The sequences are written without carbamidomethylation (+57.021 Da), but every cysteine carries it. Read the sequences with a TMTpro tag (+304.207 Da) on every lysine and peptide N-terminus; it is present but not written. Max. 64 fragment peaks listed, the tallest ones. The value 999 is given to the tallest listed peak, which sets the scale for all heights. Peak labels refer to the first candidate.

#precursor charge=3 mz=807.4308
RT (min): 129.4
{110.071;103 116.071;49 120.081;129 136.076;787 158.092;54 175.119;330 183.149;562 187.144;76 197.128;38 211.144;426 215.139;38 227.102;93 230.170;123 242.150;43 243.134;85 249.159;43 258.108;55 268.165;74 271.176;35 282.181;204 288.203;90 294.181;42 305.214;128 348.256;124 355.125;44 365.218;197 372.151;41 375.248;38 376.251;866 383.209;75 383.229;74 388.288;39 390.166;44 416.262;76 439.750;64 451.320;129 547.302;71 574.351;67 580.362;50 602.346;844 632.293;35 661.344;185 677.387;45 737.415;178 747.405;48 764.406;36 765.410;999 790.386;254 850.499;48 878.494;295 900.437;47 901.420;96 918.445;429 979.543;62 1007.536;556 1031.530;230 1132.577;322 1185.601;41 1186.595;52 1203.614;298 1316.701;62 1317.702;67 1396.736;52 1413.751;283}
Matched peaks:
m/z 136.076: immonium Y
m/z 158.092: y1-NH3
m/z 175.119: y1
m/z 183.149: int PL-CO
m/z 187.144: int TL-CO
m/z 197.128: int TL-H2O
m/z 211.144: int PL
m/z 215.139: int TL
m/z 227.102: int PE
m/z 242.150: int LQ
m/z 243.134: int LE
m/z 258.108: int QE
m/z 271.176: y2-NH3
m/z 282.181: int PLA
m/z 288.203: y2
m/z 305.214: tag ion
m/z 348.256: a1
m/z 372.151: int QEN
m/z 376.251: b1
m/z 383.229: int PLAT
m/z 390.166: int PEY
m/z 416.262: y3
m/z 547.302: y4
m/z 574.351: a3
m/z 602.346: b3
m/z 632.293: int PEYLE
m/z 661.344: y5
m/z 737.415: a4
m/z 747.405: b4-H2O
m/z 765.410: b4
m/z 790.386: y6
m/z 850.499: a5
m/z 878.494: b5
m/z 900.437: y7-H2O
m/z 901.420: y7-NH3
m/z 918.445: y7
m/z 979.543: a6
m/z 1007.536: b6
m/z 1031.530: y8
m/z 1132.577: y9
m/z 1185.601: y10-H2O
m/z 1186.595: y10-NH3
m/z 1203.614: y10
m/z 1316.701: y11
m/z 1317.702: y11 iso1
m/z 1396.736: y12-NH3
m/z 1413.751: y12
Putative peptide: APEYLEPLATLQENMQIR
Confidence in the match: 99%
Error: -1.5 ppm
Explained intensity: 89%
Cleavages seen: 16 of 17
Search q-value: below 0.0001
From protein: Breast cancer metastasis-suppressor 1-like protein (BRMS1L, Q5PSV4)
Organism: Homo sapiens

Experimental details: The sample is from Homo sapiens. The sample was digested using trypsin. Measured on Orbitrap Exploris 480 (HCD).